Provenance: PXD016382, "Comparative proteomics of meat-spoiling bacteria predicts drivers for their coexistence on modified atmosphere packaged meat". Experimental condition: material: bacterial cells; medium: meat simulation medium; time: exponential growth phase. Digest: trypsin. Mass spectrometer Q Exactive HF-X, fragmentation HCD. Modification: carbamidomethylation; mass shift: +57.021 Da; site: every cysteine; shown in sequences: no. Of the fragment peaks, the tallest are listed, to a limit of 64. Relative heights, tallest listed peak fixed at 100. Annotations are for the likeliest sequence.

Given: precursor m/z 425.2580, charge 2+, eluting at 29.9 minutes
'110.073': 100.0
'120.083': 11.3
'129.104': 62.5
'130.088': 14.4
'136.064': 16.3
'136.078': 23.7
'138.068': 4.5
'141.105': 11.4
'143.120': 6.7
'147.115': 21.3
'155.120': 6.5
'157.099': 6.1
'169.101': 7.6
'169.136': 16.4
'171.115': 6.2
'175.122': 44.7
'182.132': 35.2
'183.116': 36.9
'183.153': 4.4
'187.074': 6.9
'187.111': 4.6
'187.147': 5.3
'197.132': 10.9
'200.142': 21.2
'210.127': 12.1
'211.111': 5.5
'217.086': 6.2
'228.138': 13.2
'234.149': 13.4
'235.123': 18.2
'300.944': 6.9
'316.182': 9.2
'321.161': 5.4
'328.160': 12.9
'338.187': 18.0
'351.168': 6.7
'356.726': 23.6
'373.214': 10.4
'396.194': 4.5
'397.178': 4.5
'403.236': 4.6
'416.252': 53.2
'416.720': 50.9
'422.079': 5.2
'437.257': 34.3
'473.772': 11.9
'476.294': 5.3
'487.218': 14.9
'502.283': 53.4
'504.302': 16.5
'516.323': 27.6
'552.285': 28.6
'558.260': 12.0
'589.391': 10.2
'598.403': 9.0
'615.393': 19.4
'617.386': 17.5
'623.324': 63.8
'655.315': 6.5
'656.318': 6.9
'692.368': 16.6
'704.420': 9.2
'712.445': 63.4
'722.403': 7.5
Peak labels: 110.073 is immonium H; 175.122 is y1; 235.123 is b2; 316.182 is b3-H2O; 356.726 is y6++; 403.236 is y3; 416.252 is precursor-H2O++; 516.323 is y4; 615.393 is y5; 712.445 is y6
Call: HPVLIDR
Reliability: 0.99
Modified residues: none | Mass error: +17.2 ppm | Bonds covered: 5 of 6 | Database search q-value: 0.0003